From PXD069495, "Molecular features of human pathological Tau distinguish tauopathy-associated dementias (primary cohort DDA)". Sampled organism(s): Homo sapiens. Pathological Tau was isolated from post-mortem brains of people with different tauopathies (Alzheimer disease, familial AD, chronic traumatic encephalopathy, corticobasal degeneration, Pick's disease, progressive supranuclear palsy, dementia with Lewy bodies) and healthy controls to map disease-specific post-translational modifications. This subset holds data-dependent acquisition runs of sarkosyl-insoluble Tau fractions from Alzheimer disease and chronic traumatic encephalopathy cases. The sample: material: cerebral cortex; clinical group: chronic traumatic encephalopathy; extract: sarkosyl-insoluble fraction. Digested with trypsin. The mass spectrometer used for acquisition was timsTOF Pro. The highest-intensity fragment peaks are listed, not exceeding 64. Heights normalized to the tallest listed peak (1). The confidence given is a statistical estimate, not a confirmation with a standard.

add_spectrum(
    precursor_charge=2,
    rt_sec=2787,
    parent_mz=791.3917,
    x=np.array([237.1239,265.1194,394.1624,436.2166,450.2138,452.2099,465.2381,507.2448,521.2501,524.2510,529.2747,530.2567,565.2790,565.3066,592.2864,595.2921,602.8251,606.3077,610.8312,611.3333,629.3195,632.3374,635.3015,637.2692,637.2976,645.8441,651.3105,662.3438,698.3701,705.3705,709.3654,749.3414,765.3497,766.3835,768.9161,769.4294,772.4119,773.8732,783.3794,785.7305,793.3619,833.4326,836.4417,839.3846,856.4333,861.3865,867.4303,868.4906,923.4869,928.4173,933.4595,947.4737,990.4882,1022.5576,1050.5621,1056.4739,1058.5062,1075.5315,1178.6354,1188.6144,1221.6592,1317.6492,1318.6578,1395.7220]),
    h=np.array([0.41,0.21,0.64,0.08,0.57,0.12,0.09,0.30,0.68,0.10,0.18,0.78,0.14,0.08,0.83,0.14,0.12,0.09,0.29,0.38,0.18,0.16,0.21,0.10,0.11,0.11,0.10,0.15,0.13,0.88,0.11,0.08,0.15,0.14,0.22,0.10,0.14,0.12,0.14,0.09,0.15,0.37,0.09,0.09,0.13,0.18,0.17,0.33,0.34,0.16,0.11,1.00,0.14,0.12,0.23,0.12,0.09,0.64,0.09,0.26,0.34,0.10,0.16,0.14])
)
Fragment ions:
- a2, 237.1239
- b2, 265.1194
- b3, 394.1624
- y3, 450.2138
- y8-H2O++, 465.2381
- b4, 507.2448
- y4, 521.2501
- y5, 592.2864
- b5, 635.3015
- y6, 705.3705
- b6, 749.3414
- y7, 833.4326
- y8, 947.4737
- b8, 990.4882
- y9-NH3, 1058.5062
- y9, 1075.5315
- y10, 1188.6144
- y11, 1317.6492
Candidates:
1. TYELQNQLAAC[Propionamide]TR | 0.99
Molecular formula: C66H108N20O23S | Error: +4.5 ppm | Explained intensity: 49% | Backbone bonds with an ion: 9 of 12 | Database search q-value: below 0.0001 | Source protein: Fibronectin type III and SPRY domain-containing protein 1 (FSD1, Q9BTV5) | Precursor neutral mass: 1580.769 Da | Residues the ladder does not order: T1-Y2, C11-R13